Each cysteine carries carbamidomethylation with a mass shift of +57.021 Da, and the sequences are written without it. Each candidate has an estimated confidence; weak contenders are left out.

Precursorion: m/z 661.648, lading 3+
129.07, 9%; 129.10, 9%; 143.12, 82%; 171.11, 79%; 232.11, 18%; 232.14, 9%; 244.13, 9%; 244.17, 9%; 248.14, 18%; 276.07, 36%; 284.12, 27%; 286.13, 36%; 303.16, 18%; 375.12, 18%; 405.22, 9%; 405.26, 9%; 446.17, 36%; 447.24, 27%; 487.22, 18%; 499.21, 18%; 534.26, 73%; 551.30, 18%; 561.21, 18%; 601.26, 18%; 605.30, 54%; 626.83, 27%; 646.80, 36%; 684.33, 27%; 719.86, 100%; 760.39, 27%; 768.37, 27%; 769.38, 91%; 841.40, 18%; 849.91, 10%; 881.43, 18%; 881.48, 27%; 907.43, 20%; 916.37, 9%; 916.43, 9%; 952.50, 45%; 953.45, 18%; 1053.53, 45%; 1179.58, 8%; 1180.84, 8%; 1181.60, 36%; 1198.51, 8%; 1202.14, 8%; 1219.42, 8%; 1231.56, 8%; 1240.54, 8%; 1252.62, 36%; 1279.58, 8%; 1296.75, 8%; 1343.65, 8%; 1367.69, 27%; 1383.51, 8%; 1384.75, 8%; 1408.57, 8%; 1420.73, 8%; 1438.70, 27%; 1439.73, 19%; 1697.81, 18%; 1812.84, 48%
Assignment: GLDCVADAQTALYASYHK (0.99)
Mods: only the fixed ones; Share of listed intensity explained: 61%; Cleavages seen: 12 of 17; Neutral mass: 1981.922 Da; Residues the ladder does not order: G1-L2, A11-L12, A14-S15, Y16-K18
Peak identities:
129.07, 9% unknown; 129.10, 9% y1-H2O; 143.12, 82% a2; 171.11, 79% b2; 232.11, 18% unknown; 232.14, 9% unknown; 244.13, 9% unknown; 244.17, 9% unknown; 248.14, 18% unknown; 276.07, 36% int. DC; 284.12, 27% unknown; 286.13, 36% b3; 303.16, 18% unknown; 375.12, 18% unknown; 405.22, 9% unknown; 405.26, 9% unknown; 446.17, 36% b4; 447.24, 27% y3; 487.22, 18% unknown; 499.21, 18% unknown; 534.26, 73% unknown; 551.30, 18% unknown; 561.21, 18% unknown; 601.26, 18% unknown; 605.30, 54% y5; 626.83, 27% y11(2+); 646.80, 36% unknown; 684.33, 27% y12(2+); 719.86, 100% y13(2+); 760.39, 27% y14-H2O(2+); 768.37, 27% y6; 769.38, 91% y14(2+); 841.40, 18% unknown; 849.91, 10% unknown; 881.43, 18% unknown; 881.48, 27% unknown; 907.43, 20% unknown; 916.37, 9% unknown; 916.43, 9% unknown; 952.50, 45% y8; 953.45, 18% unknown; 1053.53, 45% y9; 1179.58, 8% unknown; 1180.84, 8% unknown; 1181.60, 36% y10; 1198.51, 8% unknown; 1202.14, 8% unknown; 1219.42, 8% unknown; 1231.56, 8% unknown; 1240.54, 8% unknown; 1252.62, 36% y11; 1279.58, 8% unknown; 1296.75, 8% unknown; 1343.65, 8% unknown; 1367.69, 27% y12; 1383.51, 8% unknown; 1384.75, 8% unknown; 1408.57, 8% unknown; 1420.73, 8% unknown; 1438.70, 27% y13; 1439.73, 19% unknown; 1697.81, 18% y15; 1812.84, 48% y16

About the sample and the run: The sample: organism: Schwanniomyces etchellsii; strain: CECT 11406; material: yeast cells. The peptides result from digestion with trypsin. The instrument in this experiment was TripleTOF 6600+.